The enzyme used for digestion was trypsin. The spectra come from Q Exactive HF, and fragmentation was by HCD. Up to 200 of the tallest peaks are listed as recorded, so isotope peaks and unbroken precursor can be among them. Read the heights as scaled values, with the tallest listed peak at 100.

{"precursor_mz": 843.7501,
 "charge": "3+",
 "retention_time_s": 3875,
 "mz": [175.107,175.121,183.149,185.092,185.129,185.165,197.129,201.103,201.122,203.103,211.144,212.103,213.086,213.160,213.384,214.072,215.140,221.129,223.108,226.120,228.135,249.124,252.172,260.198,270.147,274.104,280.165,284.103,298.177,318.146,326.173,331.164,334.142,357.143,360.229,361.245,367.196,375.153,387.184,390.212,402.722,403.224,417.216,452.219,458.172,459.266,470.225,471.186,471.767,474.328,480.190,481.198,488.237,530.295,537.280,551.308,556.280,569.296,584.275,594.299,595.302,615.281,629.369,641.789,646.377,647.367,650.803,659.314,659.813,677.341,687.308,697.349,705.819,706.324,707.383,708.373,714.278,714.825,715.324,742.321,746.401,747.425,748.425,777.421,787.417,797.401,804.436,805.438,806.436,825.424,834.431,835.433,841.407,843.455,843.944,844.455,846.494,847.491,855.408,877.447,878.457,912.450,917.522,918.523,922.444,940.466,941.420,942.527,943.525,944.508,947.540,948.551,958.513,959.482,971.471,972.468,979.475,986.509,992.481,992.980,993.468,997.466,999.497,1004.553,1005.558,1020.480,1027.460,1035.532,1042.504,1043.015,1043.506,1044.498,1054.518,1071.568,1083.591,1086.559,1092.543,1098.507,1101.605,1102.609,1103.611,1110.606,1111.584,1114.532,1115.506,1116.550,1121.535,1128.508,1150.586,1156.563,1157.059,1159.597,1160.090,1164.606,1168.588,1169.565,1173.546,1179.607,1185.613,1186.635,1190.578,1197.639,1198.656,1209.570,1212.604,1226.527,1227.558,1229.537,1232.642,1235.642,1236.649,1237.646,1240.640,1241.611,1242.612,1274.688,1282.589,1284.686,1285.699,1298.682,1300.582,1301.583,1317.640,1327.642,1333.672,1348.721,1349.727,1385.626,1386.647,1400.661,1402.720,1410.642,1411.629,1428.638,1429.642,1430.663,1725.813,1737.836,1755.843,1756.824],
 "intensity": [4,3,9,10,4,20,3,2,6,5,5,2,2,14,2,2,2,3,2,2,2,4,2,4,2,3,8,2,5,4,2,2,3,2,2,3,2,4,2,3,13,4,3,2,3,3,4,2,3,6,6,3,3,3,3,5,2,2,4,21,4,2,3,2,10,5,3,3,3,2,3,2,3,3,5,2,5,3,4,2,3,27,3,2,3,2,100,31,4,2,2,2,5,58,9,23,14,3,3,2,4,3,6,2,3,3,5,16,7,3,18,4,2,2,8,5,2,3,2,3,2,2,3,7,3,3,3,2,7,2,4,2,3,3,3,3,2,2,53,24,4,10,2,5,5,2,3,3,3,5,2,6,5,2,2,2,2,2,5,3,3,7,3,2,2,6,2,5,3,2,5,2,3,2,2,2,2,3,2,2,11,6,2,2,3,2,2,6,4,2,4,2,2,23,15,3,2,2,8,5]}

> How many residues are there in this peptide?
Peptide length = 24 residues.

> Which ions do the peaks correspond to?
175.121 y1, 390.212 y4, 537.280 y5, 594.299 y6, 707.383 y7, 804.436 y8, 402.722 y8++, 917.522 y9, 459.266 y9++, 1004.553 y10, 1101.605 y11, 551.308 y11++, 708.373 y14++, 203.103 b2, 375.153 b4, 488.237 b5, 999.497 b9, 1114.532 b10, 1229.537 b11, 615.281 b11++, 1300.582 b12, 650.803 b12++, 1428.638 b13, 714.825 b13++, 1725.813 b16, 787.417 y8-NH3, 1083.591 y11-H2O, 185.092 b2-H2O, 357.143 b4-H2O, 470.225 b5-H2O, 569.296 b6-H2O, 697.349 b7-H2O, 1282.589 b12-H2O, 641.789 b12-H2O++, 1410.642 b13-H2O, 705.819 b13-H2O++, 959.482 b18-H2O++, 1169.565 b23-NH3++, 175.107 a2, 183.149 int. IP-CO, 185.165 int. IV-CO, 211.144 int. IP, 213.160 int. IV, 226.120 int. QP, 228.135 int. VQ, 274.104 int. TGD, 280.165 int. PSI-H2O, 298.177 int. PSI, 403.224 y8++ isotope, 595.302 y6 isotope, 706.324 b13-H2O++ isotope, 715.324 b13++ isotope, 805.438 y8 isotope, 806.436 y8 2nd isotope, 918.523 y9 isotope, 1005.558 y10 isotope, 1102.609 y11 isotope, 1103.611 y11 2nd isotope, 1301.583 b12 isotope, 1429.642 b13 isotope

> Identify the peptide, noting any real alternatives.
1. TTGDIVQHFDDAQPSIPIGFASGR (prob. 0.99)

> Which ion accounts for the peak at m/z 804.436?
The signal at m/z 804.436 is annotated y8: the last 8 residues (PIGFASGR), charge 1+.

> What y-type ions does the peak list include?
y1, y4, y5, y6, y7, y8, y9, y10, y11 and y14.

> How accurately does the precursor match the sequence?
The computed m/z is 843.7505; the error is therefore -0.4 ppm.